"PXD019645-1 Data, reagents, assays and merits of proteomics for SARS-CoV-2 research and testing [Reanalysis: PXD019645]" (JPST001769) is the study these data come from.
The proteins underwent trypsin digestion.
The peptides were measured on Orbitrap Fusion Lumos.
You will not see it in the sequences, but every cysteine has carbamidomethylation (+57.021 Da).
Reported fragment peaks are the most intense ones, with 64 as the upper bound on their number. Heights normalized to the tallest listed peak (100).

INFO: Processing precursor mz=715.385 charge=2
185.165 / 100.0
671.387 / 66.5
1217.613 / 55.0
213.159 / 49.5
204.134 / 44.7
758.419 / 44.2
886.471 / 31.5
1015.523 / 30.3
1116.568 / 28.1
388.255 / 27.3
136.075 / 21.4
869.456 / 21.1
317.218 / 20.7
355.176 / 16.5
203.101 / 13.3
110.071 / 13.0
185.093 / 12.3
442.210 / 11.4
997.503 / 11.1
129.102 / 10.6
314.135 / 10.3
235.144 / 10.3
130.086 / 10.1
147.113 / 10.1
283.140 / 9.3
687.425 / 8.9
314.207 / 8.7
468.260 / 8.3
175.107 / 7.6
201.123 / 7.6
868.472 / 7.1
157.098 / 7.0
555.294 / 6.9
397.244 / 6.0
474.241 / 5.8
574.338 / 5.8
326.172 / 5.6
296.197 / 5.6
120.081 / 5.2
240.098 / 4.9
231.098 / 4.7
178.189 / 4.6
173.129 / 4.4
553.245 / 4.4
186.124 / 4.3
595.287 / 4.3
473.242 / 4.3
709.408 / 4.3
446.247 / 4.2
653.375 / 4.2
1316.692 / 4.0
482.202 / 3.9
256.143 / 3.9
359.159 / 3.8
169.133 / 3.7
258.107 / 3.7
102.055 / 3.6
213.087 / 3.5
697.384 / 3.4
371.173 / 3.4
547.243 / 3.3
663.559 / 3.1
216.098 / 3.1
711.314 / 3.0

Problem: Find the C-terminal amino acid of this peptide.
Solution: Lysine, K.

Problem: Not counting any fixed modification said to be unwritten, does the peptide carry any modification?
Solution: None.

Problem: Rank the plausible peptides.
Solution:
1. LVTTEQSPWALGK: near certain, 99%

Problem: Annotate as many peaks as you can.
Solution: E immonium at 102.055; y1-H2O at 129.102; y1-NH3 at 130.086; y1 at 147.113; SP-CO internal at 157.098; VT-CO internal at 173.129; TT-CO internal at 175.107; SP internal at 185.093; a2 at 185.165; y2-H2O at 186.124; VT internal at 201.123; TT internal at 203.101; y2 at 204.134; TE-H2O internal at 213.087; b2 at 213.159; QS internal at 216.098; TE internal at 231.098; EQ-H2O internal at 240.098; EQ internal at 258.107; b3-H2O at 296.197; b3 at 314.207; y3 at 317.218; PWA internal at 355.176; TEQ internal at 359.159; SPW internal at 371.173; y4 at 388.255; b4-H2O at 397.244; SPWA internal at 442.210; PWAL internal at 468.260; y5 at 574.338; y6 at 671.387; y7 at 758.419; y8-H2O at 868.472; y8-NH3 at 869.456; y8 at 886.471; y9-H2O at 997.503; y9 at 1015.523; y10 at 1116.568; y11 at 1217.613; y12 at 1316.692

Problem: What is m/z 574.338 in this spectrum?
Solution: m/z 574.338 is identified as y5, representing the last 5 residues (WALGK), charge 1+.

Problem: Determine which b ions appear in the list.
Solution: b2 and b3.